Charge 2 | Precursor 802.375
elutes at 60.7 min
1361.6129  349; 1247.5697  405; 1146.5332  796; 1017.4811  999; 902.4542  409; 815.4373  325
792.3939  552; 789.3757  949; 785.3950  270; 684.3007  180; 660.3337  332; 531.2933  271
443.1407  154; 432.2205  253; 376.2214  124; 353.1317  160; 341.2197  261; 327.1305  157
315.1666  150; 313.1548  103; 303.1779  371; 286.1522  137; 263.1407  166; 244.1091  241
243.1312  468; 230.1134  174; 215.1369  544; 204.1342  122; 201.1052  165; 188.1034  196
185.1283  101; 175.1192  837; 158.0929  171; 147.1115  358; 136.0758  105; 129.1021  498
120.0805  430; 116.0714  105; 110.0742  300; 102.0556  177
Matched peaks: imm E (102.0556) | y1-NH3 (158.0929) | y1 (175.1192) | a2 (215.1369) | b2 (243.1312) | y2-NH3 (286.1522) | y2 (303.1779) | y3 (432.2205) | y4 (531.2933) | y5 (660.3337) | y6 (789.3757) | y7 (902.4542) | y8 (1017.4811) | y9 (1146.5332) | y10 (1247.5697) | y11 (1361.6129)
Candidate sequences:
1) LENTEDIEEVEQR | 99%
Calculated monoisotopic mass: 1602.7373 Da; Cleavages seen: 11 of 12; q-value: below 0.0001; Protein: Lysosomal cobalamin transport escort protein LMBD1 (LMBRD1, Q5ZI05); Residues: 232-244; Protein's organism: Gallus gallus; Precursor neutral mass: 1602.735 Da

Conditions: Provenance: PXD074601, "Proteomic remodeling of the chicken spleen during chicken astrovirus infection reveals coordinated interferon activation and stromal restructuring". Source species: Gallus gallus. Sample conditions: strain: specific-pathogen-free White Leghorn; material: spleen; time: 4 days post-infection. The peptides result from digestion with trypsin. MS instrument: Q Exactive.